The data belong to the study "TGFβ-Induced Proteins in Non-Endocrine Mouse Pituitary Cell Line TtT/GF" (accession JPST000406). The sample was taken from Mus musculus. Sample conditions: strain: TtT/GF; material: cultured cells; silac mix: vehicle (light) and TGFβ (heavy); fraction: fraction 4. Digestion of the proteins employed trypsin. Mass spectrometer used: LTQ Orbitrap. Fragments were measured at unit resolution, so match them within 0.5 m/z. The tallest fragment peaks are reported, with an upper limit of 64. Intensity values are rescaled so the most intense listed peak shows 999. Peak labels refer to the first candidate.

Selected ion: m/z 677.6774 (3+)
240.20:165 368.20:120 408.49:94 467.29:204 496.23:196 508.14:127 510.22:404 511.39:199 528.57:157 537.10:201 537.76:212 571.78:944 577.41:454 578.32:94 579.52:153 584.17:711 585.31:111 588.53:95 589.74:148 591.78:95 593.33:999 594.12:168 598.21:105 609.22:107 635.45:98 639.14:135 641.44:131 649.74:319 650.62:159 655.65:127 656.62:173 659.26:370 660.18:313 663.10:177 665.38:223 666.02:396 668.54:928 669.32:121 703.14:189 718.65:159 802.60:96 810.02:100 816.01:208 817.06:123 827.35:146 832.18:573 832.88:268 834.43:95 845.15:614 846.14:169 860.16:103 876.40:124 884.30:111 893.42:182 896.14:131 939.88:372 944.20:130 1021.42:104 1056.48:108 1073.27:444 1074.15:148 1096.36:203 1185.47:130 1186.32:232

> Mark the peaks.
y3+ at 368.20 | b9++ at 537.10 | b10++ at 593.33 | b11-H2O++ at 666.02 | b6+ at 703.14 | b12++ at 718.65 | b7+ at 816.01 | b7+ 13C at 817.06 | b14++ at 832.18 | y7+ at 845.15 | y7+ 13C at 846.14 | b15++ at 896.14 | b16++ at 939.88 | b8+ at 944.20 | b9+ at 1073.27 | b9+ 13C at 1074.15 | b10+ at 1186.32

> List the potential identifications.
NM[Oxidation]AEQIIQEIYSQVQSK[Label:13C(6)] [0.99]

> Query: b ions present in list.
b6, b7, b8, b9, b10, b12, b14, b15 and b16.

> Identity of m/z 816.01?
For m/z 816.01, the assignment is b7+: the first 7 residues (NMAEQII), charge 1+.

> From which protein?
Transketolase (Tkt, P40142), residues 265 to 281.